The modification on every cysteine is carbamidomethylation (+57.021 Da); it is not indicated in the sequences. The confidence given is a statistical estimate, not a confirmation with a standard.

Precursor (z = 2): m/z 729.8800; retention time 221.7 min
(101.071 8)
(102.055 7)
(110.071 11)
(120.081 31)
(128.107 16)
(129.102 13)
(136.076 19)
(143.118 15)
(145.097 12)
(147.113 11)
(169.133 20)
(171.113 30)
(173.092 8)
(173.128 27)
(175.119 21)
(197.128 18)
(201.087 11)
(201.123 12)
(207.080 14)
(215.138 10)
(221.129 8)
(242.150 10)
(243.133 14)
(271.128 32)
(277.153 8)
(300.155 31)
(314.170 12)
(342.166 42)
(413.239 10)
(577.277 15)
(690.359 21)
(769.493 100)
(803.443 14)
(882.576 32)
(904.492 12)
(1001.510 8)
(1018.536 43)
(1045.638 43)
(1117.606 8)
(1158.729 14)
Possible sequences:
- [Acetyl]-LDAVNTLLAMAER	99%
Mods: acetylation on the N-terminus
Elemental formula: C62H107N17O21S
Calculated monoisotopic mass: 1457.7548 Da
Backbone bonds with an ion: 8 of 12
Measured neutral mass: 1457.745 Da
Order not fixed by the main ion series: L1-D2, A9-E12
Labelled peaks:
1018.536  y9
342.166  b3
271.128  b2
690.359  y6
175.119  y1
128.107  a1
577.277  y5
243.133  a2
803.443  y7
314.170  a3
904.492  y8
1001.510  y9-NH3
1117.606  y10
102.055  imm(E)

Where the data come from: Taxon: Homo sapiens. Experimental condition: strain: OVISE; material: cultured cells; genotype: ARID1A mutant with tet-inducible wild-type ARID1A; treatment: vehicle (DMSO); time: 96 h; medium: RPMI 1640 with 10% fetal calf serum. Protein cleavage by trypsin. Fragmentation by HCD.